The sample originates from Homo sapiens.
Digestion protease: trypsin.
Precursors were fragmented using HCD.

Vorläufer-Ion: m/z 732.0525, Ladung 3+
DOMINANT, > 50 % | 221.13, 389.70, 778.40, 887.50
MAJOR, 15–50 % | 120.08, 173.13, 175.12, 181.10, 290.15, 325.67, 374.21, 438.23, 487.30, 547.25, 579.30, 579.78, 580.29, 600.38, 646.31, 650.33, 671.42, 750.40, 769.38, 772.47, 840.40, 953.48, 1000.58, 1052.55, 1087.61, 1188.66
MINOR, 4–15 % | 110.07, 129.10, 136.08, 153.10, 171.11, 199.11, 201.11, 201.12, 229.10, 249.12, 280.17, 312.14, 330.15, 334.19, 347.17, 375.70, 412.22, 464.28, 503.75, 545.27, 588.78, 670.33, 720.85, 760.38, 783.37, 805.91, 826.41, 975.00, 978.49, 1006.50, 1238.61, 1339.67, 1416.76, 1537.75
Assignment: RLGHDAQPMTSLDTAILAQR, probability 0.99
Mods: none | Elemental formula: C92H156N30O30S | Intensity explained: 62% | Bonds covered: 15 of 19 | Protein's organism: Homo sapiens | Neutral mass: 2193.136 Da | Stretches of unproven order: R1-H4, A18-Q19
Fragment ions: 175.12 = y(1), 374.21 = y(3), 487.30 = y(4), 600.38 = y(5), 671.42 = y(6), 772.47 = y(7), 887.50 = y(8), 1000.58 = y(9), 1087.61 = y(10), 1188.66 = y(11), 1416.76 = y(13), 464.28 = b(4), 579.30 = b(5), 290.15 = b(5)^2+, 650.33 = b(6), 325.67 = b(6)^2+, 778.40 = b(7), 389.70 = b(7)^2+, 438.23 = b(8)^2+, 1006.50 = b(9), 503.75 = b(9)^2+, 760.38 = b(7)-H2O, 545.27 = b(10)-H2O^2+, 588.78 = b(11)-H2O^2+, 750.40 = a(7), 978.49 = a(9), 171.11 = internal-LG, 173.13 = internal-SL-CO, 201.11 = internal-PM-CO, 201.12 = internal-SL, 229.10 = internal-PM, 312.14 = internal-PMT-H2O, 330.15 = internal-PMT, 110.07 = imm(H)